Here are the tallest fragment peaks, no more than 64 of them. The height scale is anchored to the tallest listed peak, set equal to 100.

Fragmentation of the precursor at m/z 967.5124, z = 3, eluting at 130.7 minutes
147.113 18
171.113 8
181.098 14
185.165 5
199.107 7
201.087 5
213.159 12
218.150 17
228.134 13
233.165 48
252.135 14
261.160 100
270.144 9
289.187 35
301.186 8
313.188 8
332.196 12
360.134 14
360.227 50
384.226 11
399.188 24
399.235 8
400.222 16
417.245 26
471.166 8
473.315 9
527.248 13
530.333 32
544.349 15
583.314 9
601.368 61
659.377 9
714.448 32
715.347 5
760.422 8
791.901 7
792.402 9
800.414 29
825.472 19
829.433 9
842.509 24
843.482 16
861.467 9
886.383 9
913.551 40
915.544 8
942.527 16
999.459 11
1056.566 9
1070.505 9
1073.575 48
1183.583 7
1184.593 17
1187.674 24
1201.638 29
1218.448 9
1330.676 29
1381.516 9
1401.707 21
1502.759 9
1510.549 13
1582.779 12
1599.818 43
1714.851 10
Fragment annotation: 147.113 (y1), 218.150 (y2), 289.187 (y3), 417.245 (y4), 530.333 (y5), 601.368 (y6), 301.186 (y6++), 714.448 (y7), 842.509 (y8), 913.551 (y9), 1073.575 (y10), 1201.638 (y11), 1330.676 (y12), 1401.707 (y13), 1502.759 (y14), 1599.818 (y15), 800.414 (y15++), 261.160 (b2), 360.227 (b3), 473.315 (b4), 544.349 (b5), 659.377 (b6), 760.422 (b7), 861.467 (b8), 1187.674 (b11), 399.235 (y4-H2O), 400.222 (y4-NH3), 825.472 (y8-NH3), 1582.779 (y15-NH3), 791.901 (y15-NH3++), 942.527 (b9-H2O), 1056.566 (b10-H2O), 233.165 (a2), 171.113 (int PT-CO), 181.098 (int PT-H2O), 185.165 (int LV-CO), 199.107 (int PT), 201.087 (int AE), 213.159 (int LV), 228.134 (int NL), 252.135 (int PTA-H2O), 270.144 (int PTA), 313.188 (int AQI), 360.134 (int QC(cam)A), 384.226 (int AQIA), 399.188 (int PTAE), 527.248 (int PTAEQ), 792.402 (y15-NH3++ M+1)
Putative peptide: FLVLADTTVNLNPTAEQC(cam)AQIALQAAK, 0.99
Calculated monoisotopic mass: 2899.5113 Da
Bond coverage: 23 of 26
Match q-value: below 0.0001
Taxon: Bdellovibrio bacteriovorus
Residues whose order the peaks leave open: F1-L2, V9-L11

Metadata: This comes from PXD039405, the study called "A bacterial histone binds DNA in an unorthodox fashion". Sample details: organism: Bdellovibrio bacteriovorus; material: cells; extract: whole cell extract; method: Q Exactive, HCD, 120 min gradient. Protease for the digest: trypsin. Note that fragmentation was by HCD.